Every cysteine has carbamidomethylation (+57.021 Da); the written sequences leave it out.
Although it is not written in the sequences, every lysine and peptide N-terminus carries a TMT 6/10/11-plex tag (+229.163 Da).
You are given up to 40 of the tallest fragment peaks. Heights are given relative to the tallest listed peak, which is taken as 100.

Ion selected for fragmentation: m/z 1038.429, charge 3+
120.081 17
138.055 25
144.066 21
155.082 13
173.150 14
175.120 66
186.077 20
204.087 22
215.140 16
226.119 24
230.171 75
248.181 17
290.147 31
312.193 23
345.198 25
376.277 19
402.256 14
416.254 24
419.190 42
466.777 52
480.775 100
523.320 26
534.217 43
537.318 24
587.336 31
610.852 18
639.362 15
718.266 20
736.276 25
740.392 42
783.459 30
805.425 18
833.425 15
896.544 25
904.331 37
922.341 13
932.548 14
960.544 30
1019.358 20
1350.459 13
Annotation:
175.12,y1+
290.15,y2+
419.19,y3+
534.22,y4+
345.20,b1+
416.25,b3++
960.54,b4+
480.78,b4++
537.32,b5++
610.85,b6++
639.36,b7++
740.39,b9++
833.43,b11++
718.27,y6-H3PO4+
904.33,y8-H3PO4+
1019.36,y9-H3PO4+
1350.46,y12-H3PO4+
932.55,a4+
120.08,F immonium
230.17,whole tag
Match: DKEEIFGSDADSEDDADS[+79.9663]DDEDR
Probability correct: 95%
Share of listed intensity explained: 60%; Bond coverage: 12 of 22; Protein match: RNA polymerase II-associated factor 1 homolog (Paf1, Q8K2T8); Position in protein: 449-471; Species: Mus musculus; Measured neutral mass: 3112.265 Da; Order not shown by the fragments: K2-E3, S8-D9, A10-D11, S12-D19

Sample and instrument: Source species: Mus musculus. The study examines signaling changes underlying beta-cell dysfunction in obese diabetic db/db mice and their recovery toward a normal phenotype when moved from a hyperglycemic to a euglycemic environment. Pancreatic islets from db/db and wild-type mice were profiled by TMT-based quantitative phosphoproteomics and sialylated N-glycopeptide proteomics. Recorded for this sample: strain: C57BL/6J; material: pancreatic islets.